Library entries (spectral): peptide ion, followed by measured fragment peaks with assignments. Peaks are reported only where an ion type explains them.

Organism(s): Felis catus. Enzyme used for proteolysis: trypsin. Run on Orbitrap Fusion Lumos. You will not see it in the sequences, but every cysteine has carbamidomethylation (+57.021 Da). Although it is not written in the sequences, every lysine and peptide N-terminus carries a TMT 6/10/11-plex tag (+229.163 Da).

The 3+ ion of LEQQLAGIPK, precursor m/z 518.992
• (101.07, 29) (immonium Q)
• (230.17, 125) (whole tag)
• (237.17, 163) (y2++)
• (343.25, 54) (b1)
• (376.28, 199) (y1)
• (472.30, 109) (b2)
• (473.33, 1000) (y2)
• (600.35, 136) (b3)
• (643.43, 91) (y4)
• (700.42, 44) (a4)
• (714.47, 84) (y5)
• (728.41, 496) (b4)
• (813.50, 19) (a5)
• (841.50, 108) (b5)
• (912.53, 112) (b6)
• (969.55, 404) (b7)
Posterior probability: 99%

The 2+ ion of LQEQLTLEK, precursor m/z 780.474
• (101.07, 67) (immonium Q)
• (230.17, 1000) (whole tag)
• (315.26, 126) (a1)
• (343.25, 176) (b1)
• (376.28, 652) (y1)
• (471.31, 154) (b2)
• (505.32, 106) (y2)
• (600.35, 148) (b3)
• (618.40, 114) (y3)
• (719.45, 213) (y4)
• (728.41, 232) (b4)
• (841.51, 94) (b5)
• (942.55, 136) (b6)
• (1089.63, 109) (y7)
• (1184.68, 131) (b8)
Posterior probability: 99%

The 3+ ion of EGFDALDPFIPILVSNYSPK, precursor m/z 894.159
• (120.08, 87) (immonium F)
• (136.08, 96) (immonium Y)
• (183.15, 193) (internal IP-CO)
• (185.09, 55) (internal SP)
• (211.14, 234) (internal IP)
• (217.13, 146) (internal PF-CO)
• (230.17, 255) (whole tag)
• (245.13, 84) (internal PF)
• (300.15, 58) (internal DAL)
• (324.23, 201) (internal IPI)
• (331.22, 67) (a1)
• (365.14, 63) (internal SNY)
• (376.28, 263) (y1)
• (423.30, 86) (internal PILV)
• (473.33, 507) (y2)
• (560.36, 318) (y3)
• (678.33, 225) (b4)
• (723.42, 167) (y4)
• (749.37, 215) (b5)
• (837.47, 126) (y5)
• (862.45, 193) (b6)
• (924.50, 273) (y6)
• (977.48, 1000) (b7)
• (1023.57, 120) (y7)
• (1221.60, 303) (b9)
• (1334.68, 223) (b10)
Posterior probability: 99%

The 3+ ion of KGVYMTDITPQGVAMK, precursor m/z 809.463
• (136.08, 42) (immonium Y)
• (226.12, 39) (internal PQ)
• (230.17, 210) (whole tag)
• (372.26, 40) (b3++)
• (376.28, 228) (y1)
• (453.79, 98) (b4++)
• (480.28, 78) (y7++)
• (507.32, 107) (y2)
• (519.31, 80) (b5++)
• (569.84, 77) (b6++)
• (578.35, 161) (y3)
• (627.35, 1000) (b7++)
• (677.42, 59) (y4)
• (683.89, 210) (b8++)
• (725.41, 39) (b9-H2O++)
• (734.43, 304) (y5)
• (743.52, 49) (b3)
• (845.48, 52) (y6-NH3)
• (862.50, 65) (y6)
• (959.55, 347) (y7)
• (1253.70, 183) (b7)
• (1366.77, 63) (b8)
• (1467.81, 67) (b9)
Posterior probability: 99%